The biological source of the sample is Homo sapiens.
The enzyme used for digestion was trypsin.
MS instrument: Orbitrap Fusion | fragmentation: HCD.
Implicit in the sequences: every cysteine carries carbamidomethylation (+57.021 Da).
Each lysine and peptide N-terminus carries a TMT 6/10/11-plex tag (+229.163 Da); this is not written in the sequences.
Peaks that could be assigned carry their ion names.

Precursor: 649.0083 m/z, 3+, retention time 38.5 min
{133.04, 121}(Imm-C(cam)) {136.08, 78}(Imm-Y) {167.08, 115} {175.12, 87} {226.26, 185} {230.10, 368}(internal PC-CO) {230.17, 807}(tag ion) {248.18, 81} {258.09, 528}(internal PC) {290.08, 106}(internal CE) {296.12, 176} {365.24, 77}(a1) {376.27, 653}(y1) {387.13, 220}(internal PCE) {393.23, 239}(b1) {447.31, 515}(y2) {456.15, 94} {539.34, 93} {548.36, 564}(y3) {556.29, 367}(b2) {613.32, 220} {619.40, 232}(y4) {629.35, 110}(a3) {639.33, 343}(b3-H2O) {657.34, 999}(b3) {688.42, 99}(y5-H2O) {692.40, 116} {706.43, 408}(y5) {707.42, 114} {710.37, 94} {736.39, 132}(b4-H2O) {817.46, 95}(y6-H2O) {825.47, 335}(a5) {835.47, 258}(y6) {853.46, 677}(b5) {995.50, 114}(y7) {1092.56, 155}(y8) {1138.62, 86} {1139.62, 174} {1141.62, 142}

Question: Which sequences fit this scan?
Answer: YYTPVPCESATAK
Estimated confidence: 0.99
Runners-up: none found

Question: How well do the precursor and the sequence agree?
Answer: Error -1.9 ppm vs. calculated m/z 649.0096.

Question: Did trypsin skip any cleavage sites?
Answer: Missed cleavages: none.